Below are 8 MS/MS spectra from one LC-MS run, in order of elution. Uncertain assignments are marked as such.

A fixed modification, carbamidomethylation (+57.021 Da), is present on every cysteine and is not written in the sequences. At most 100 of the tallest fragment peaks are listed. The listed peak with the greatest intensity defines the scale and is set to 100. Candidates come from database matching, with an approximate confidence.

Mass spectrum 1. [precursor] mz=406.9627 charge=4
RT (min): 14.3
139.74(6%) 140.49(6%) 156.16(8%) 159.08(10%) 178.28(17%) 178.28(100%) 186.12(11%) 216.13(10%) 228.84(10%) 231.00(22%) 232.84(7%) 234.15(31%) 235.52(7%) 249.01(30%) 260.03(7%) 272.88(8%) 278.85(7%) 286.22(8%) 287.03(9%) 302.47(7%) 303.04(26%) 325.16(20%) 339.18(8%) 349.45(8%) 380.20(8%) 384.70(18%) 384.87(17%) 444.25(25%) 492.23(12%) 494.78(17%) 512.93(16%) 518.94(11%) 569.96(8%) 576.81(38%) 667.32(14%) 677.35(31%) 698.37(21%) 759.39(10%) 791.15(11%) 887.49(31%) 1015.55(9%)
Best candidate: AGTSGVHGAPLGKEESK
Est. probability: 99%
Assignments:
y2 234.15
y4 492.23
y6 677.35
y6^2 339.18
y8 887.49
y8^2 444.25
y10 1015.55
y11^2 576.81
y11^3 384.87
y14^2 698.37
b8 667.32
y2-H2O 216.13
b8-H2O^2 325.16

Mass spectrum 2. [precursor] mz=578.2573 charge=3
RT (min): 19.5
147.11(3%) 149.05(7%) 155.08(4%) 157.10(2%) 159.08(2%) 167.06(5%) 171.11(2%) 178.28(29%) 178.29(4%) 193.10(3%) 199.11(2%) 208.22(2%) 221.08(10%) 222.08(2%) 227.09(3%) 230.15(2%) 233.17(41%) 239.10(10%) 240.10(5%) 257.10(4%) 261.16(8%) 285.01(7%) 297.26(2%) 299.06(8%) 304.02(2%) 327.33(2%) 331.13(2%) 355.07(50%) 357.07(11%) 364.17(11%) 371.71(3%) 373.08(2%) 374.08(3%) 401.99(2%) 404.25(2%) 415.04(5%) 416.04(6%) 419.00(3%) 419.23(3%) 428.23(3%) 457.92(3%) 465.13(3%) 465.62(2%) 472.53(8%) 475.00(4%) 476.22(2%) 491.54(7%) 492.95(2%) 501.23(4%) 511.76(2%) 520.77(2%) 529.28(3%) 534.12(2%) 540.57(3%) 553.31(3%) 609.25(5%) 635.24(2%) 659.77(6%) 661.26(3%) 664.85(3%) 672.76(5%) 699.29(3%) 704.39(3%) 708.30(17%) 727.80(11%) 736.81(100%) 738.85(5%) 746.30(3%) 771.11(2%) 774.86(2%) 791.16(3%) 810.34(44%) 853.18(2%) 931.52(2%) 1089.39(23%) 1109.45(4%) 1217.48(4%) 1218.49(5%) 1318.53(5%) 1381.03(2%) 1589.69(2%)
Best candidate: no reliable match

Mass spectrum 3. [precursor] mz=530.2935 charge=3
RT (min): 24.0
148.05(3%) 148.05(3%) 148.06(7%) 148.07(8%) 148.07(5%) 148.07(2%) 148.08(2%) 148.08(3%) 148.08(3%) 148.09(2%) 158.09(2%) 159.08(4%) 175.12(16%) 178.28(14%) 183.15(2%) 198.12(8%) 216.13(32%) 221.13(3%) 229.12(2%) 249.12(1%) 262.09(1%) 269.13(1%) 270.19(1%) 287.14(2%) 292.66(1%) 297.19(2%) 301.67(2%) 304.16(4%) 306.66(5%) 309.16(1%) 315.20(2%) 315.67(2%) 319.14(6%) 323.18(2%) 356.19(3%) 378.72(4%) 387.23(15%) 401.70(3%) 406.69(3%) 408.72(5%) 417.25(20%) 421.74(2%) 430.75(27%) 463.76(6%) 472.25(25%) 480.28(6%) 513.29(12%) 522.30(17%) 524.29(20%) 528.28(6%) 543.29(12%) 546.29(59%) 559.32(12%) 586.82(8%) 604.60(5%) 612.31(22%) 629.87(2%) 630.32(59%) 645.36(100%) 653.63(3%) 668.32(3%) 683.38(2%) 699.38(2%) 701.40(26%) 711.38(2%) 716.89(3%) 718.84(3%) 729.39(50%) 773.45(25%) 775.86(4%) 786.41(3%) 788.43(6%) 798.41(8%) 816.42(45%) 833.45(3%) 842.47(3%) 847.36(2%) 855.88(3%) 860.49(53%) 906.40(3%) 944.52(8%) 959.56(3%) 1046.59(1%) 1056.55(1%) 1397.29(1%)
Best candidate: RLSDASVSKVEIER
Est. probability: 99%
Assignments:
y1 175.12
y2 304.16
y3 417.25
y4 546.29
y5 645.36
y5^2 323.18
y6 773.45
y6^2 387.23
y7 860.49
y7^2 430.75
y8 959.56
y8^2 480.28
y9 1046.59
y10^2 559.32
y13^2 716.89
b2 270.19
b4 472.25
b5 543.29
b6 630.32
b6^2 315.67
b7 729.39
b8 816.42
b8^2 408.72
b9 944.52
b10^2 522.30
b11^2 586.82
y1-NH3 158.09
y2-NH3 287.14
y4-H2O 528.28
y6-NH3^2 378.72
y7-H2O 842.47
y7-H2O^2 421.74
b6-H2O 612.31
b6-H2O^2 306.66
b7-H2O 711.38
b7-H2O^2 356.19
b8-H2O 798.41
b9-H2O^2 463.76
b10-H2O^2 513.29
a7 701.40
a8 788.43
parent-H2O^3 524.29
AS internal 159.08
SK-H2O internal 198.12
SK internal 216.13
VE internal 229.12
VSK-H2O internal 297.19
VSK internal 315.20

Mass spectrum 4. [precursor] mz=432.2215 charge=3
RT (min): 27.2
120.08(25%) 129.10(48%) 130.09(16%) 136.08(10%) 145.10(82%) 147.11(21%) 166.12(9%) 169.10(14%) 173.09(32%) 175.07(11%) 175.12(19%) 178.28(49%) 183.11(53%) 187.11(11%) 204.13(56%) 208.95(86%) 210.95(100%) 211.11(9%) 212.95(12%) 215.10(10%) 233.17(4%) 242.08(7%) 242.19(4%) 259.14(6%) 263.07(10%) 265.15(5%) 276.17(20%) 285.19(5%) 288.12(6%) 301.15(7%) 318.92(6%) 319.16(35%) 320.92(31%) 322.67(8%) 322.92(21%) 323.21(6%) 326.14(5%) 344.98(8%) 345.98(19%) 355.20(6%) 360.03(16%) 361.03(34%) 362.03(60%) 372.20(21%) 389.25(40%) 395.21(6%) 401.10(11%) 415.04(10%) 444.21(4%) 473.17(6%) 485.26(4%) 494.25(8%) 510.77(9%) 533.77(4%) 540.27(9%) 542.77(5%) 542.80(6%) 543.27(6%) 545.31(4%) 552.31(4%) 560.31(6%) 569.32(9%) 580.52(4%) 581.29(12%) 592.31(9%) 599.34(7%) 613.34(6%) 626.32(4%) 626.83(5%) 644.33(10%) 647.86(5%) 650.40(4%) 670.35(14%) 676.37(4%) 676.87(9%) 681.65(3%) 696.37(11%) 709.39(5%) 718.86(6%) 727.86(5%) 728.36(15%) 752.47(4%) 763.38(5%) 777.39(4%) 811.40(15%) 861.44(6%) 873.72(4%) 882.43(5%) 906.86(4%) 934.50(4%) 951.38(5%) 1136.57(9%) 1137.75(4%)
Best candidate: unidentified

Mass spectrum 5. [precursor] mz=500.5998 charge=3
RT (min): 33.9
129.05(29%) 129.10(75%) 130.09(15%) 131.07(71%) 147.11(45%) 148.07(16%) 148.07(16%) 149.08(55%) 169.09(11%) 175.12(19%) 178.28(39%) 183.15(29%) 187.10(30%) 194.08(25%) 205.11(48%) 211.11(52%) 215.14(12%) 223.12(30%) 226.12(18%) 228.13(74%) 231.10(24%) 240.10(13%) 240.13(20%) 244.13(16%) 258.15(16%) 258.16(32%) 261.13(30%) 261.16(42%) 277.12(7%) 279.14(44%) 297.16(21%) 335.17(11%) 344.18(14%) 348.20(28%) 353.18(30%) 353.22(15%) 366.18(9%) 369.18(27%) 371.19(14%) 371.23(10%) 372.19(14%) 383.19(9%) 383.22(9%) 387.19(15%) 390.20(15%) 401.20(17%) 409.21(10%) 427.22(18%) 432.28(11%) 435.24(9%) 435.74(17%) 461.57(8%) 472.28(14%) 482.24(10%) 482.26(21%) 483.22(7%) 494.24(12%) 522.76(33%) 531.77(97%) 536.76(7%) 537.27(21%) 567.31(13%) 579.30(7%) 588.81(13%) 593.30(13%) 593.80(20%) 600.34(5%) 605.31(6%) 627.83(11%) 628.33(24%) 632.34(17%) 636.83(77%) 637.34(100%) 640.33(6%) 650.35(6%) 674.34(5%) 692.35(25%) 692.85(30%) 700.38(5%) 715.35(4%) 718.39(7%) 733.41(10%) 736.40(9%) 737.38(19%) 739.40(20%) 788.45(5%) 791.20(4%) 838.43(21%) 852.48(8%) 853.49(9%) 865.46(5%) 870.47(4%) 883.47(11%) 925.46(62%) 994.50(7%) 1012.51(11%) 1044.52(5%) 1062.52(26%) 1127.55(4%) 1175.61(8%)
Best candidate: VQPLHSTSLFENK
Est. probability: 99%
Assignments:
y1 147.11
y2 261.16
y3 390.20
y4 537.27
y5 650.35
y6 737.38
y7 838.43
y8 925.46
y9 1062.52
y9^2 531.77
y10 1175.61
y11^2 636.83
b2 228.13
b9^2 482.26
y1-H2O 129.10
y1-NH3 130.09
y2-NH3 244.13
y3-H2O 372.19
y5-H2O 632.34
y9-H2O 1044.52
y9-H2O^2 522.76
y10-H2O^2 579.30
y11-H2O^2 627.83
y12-NH3^2 692.35
b2-NH3 211.11
PLH internal 348.20
PLHS internal 435.24
y11^2 13C 637.34
y12-NH3^2 13C 692.85

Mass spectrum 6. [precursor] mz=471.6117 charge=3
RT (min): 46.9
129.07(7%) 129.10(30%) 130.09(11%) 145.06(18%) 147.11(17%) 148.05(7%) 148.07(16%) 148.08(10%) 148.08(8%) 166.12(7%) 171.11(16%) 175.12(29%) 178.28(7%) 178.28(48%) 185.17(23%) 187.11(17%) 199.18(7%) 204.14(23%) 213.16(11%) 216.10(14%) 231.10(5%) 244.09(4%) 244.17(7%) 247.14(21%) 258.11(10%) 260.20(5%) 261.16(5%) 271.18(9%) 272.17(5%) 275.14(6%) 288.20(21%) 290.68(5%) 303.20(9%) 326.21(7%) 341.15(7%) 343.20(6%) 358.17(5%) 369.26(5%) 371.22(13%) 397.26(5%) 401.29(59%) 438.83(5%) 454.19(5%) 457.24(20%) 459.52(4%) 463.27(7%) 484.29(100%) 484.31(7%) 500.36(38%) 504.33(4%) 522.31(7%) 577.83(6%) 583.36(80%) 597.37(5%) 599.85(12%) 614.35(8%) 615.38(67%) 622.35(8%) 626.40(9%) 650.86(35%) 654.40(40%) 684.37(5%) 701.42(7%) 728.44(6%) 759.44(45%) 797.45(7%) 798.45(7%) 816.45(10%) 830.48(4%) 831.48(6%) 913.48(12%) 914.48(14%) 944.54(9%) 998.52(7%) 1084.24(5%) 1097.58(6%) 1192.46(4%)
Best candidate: RLVDVSQDVIIR
Est. probability: 99%
Assignments:
y1 175.12
y2 288.20
y3 401.29
y4 500.36
y5 615.38
y7 830.48
b3 369.26
b4 484.29
b5 583.36
b7 798.45
b8 913.48
b8^2 457.24
y2-NH3 271.18
y5-H2O 597.37

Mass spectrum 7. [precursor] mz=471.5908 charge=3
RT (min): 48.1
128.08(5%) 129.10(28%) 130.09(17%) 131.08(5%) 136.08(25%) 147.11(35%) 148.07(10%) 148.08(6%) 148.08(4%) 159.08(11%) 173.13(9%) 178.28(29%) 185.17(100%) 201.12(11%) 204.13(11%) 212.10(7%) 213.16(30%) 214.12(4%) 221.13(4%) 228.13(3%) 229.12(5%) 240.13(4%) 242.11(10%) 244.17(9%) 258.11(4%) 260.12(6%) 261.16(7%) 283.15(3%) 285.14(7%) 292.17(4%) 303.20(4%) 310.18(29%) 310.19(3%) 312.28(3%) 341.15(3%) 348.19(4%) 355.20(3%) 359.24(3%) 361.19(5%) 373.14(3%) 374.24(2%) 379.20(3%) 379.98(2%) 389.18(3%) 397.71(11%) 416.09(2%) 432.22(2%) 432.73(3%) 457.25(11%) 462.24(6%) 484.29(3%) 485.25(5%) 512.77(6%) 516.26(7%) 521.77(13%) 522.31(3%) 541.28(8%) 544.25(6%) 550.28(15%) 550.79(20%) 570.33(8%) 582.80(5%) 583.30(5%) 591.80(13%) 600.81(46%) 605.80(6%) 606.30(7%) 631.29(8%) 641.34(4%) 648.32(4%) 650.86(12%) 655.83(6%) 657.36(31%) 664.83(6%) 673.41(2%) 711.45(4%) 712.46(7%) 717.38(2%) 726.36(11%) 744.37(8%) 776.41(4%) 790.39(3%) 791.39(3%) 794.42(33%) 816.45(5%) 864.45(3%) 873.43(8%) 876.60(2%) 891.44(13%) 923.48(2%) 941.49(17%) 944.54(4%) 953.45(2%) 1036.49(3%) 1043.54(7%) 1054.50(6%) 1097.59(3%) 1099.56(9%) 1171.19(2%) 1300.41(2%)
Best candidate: IVTGTFHSLFYK
Est. probability: 50%
Other possibilities: LVTGTFHSLFYK (50%)
Mass alone cannot separate the I and L versions.
Assignments, assuming the first:
y1 147.11
y2 310.18
y3 457.25
y4 570.33
y5 657.36
y6 794.42
y6^2 397.71
y7 941.49
y8^2 521.77
y9 1099.56
y9^2 550.28
y10^2 600.81
b2 213.16
y1-H2O 129.10
y1-NH3 130.09
y2-H2O 292.17
y6-H2O 776.41
y7-H2O 923.48
y7-H2O^2 462.24
y8-H2O^2 512.77
y9-H2O^2 541.28
y10-H2O^2 591.80
y11-H2O^2 641.34
a2 185.17
TG-CO internal 131.08
TG internal 159.08
VT-CO internal 173.13
VT internal 201.12
TGT-H2O internal 242.11
TGT internal 260.12
FH internal 285.14
SLF internal 348.19
FHSL internal 485.25
imm. Y 136.08
y9^2 13C 550.79

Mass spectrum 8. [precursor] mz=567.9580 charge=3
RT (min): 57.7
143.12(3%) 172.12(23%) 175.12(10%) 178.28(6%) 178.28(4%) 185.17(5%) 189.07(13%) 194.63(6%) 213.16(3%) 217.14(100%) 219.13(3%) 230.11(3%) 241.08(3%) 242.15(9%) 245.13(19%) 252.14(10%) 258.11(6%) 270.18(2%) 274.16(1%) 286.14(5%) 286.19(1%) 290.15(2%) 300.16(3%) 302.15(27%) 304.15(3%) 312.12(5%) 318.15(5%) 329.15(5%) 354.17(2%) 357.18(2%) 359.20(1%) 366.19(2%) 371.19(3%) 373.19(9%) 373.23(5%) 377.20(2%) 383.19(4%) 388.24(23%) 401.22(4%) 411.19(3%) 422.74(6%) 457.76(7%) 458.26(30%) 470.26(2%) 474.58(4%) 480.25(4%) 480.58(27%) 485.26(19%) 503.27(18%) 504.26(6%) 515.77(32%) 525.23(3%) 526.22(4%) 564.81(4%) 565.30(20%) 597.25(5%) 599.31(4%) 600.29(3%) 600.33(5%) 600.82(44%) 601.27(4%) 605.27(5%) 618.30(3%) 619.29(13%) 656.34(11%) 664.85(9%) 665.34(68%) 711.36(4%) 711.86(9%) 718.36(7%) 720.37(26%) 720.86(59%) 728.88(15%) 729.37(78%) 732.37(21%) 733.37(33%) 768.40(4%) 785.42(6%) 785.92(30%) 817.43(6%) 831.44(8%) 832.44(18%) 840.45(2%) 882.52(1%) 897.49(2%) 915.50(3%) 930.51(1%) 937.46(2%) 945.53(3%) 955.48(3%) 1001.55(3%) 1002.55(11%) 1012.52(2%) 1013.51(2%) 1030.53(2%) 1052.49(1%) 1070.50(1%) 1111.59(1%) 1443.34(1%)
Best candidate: MK(+42.01)ALDADANANIEKR
Est. probability: 50%
Other possibilities: (+42.01)-MKALDADANANIEKR (5%); something else (45%)
The site of the modification is ambiguous.
Assignments, assuming the first:
y1 175.12
y7^2 422.74
y8 915.50
y8^2 458.26
y9 1030.53
y9^2 515.77
y12^2 665.34
y14^2 785.92
b2 302.15
b3 373.19
y2-NH3 286.19
y8-H2O 897.49
y9-H2O 1012.52
y9-NH3 1013.51
y11-NH3^2 600.29
y12-H2O^2 656.34
a2 274.16
ADA internal 258.11
ALD internal 300.16
NIE internal 357.18
ALDA internal 371.19
K(+42.01)ALD internal 470.26
imm. K(ac) 143.12

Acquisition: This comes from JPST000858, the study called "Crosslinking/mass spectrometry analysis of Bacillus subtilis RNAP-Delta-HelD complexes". Crosslinking mass spectrometry was used to probe how binding of the delta subunit and HelD reshapes Bacillus subtilis RNA polymerase. RNAP purified from a helD/rpoE deletion strain was assembled alone, with delta, with HelD, or with both. Each complex was crosslinked with sulfo-SDA and analysed unfractionated and as size-exclusion fractions enriched for crosslinked peptides. Sulfo-SDA photo-crosslinking, SDS-PAGE band excision, in-gel digestion, StageTip desalting; 10% injected directly, 90% SEC-fractionated (Superdex Peptide); C18 nanoLC, Orbitrap Fusion Lumos DDA, HCD, charge 3-7+. Conditions of this sample: organism: Bacillus subtilis; material: purified RNA polymerase complex; genotype: RNAP from helD and rpoE (delta) deletion strain; treatment: delta added; extract: SEC-enriched crosslinked peptides; fraction: SEC fraction 10. The peptides result from digestion with trypsin. Instrument | Orbitrap Fusion Lumos.